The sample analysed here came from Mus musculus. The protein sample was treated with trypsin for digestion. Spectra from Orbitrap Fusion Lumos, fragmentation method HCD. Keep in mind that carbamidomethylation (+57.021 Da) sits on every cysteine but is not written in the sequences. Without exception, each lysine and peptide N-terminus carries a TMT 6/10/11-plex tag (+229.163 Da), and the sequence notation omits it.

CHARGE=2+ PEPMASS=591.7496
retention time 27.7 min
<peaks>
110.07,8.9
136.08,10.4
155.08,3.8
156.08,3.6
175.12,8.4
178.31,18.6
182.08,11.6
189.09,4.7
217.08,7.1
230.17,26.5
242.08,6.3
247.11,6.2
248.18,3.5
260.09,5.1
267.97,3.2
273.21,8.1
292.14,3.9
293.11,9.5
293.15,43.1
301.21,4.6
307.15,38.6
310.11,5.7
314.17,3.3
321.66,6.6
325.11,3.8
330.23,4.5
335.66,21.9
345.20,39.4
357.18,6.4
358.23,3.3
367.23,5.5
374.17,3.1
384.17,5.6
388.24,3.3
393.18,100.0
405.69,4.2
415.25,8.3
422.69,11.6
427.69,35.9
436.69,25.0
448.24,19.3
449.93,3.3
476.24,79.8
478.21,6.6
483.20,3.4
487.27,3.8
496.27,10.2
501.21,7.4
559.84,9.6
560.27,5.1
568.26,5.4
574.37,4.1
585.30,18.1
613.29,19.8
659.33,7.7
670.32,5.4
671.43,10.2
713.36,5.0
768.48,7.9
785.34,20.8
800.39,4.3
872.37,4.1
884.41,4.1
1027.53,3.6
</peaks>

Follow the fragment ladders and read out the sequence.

The precursor ion at m/z 591.7496 carries charge 2+, so its neutral mass is 1181.485 Da.

b ladder, starting at 1.007 for a proton, read from the N-terminus:
b1 345.20: +344.19 = D with the terminal +229.16
b2 476.24: +131.04 = M
b3 613.29: +137.05 = H
b4 670.32: +57.03 = G
b5 785.34: +115.02 = D
b6 872.37: +87.03 = S
Difference between MH+ less water and the last b ion: 292.11 = possibly E + Y (order not shown)

Combined: DMHGDS(292.11 Da). These steps give only the mass of each gap.

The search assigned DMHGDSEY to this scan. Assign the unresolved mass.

292.11 = EY (calculated 292.106)
Total: 1181.486 Da calculated, 1181.485 Da from the precursor.

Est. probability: 99%
Peak identities:
110.07	immonium H
136.08	immonium Y
182.08	y1
189.09	int SE-CO
217.08	int SE
230.17	intact tag
242.08	int GDS-H2O
260.09	int GDS
293.11	y2-H2O
310.11	int HGD
335.66	b4²⁺
345.20	b1
384.17	b5-H2O²⁺
393.18	b5²⁺
427.69	b6-H2O²⁺
436.69	b6²⁺
448.24	a2
476.24	b2
501.21	b7²⁺
585.30	a3
613.29	b3
670.32	b4
785.34	b5
872.37	b6